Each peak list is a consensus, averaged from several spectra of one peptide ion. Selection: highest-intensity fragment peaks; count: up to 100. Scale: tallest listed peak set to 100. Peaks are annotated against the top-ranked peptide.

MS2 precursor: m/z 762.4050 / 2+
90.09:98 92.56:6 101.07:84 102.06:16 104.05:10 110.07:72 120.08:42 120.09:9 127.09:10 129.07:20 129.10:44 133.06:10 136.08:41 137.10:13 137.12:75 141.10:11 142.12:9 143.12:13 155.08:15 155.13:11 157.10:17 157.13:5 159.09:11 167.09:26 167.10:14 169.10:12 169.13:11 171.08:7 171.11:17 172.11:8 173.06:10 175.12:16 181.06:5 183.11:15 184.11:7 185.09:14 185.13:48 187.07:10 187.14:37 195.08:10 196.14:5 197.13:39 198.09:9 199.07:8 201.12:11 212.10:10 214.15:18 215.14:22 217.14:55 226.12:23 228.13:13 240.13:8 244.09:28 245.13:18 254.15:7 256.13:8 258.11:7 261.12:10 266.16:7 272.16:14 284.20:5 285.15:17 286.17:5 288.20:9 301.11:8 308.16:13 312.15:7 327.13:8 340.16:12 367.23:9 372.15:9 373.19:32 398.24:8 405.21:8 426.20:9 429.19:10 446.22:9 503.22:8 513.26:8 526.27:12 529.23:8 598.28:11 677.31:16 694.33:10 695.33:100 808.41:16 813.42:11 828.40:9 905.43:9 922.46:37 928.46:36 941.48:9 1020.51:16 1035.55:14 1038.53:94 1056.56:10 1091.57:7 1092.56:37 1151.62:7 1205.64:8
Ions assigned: y1 +R(+10) 185.13 | y2 +T 286.17 | y6 813.42 | y7 +Q 941.48 | y8 +P 1038.53 | y9 +I 1151.62 | b2 +ML 245.13 | b3 +Q 373.19 | a2 217.14 | PQN internal 340.16 | PQNY internal 503.22 | imm Q 101.07 | imm M 104.05 | imm H 110.07 | imm Y 136.08
Proposed sequence: MLQIPQNYIHTR(+10) - 0.99
Share of listed intensity explained: 27%
Bond coverage: 7 of 11
Protein: Uncharacterized protein YeaR (yeaR, P64488)
Organism: Escherichia coli

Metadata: Sampled organism(s): Escherichia coli. Fragmented by HCD.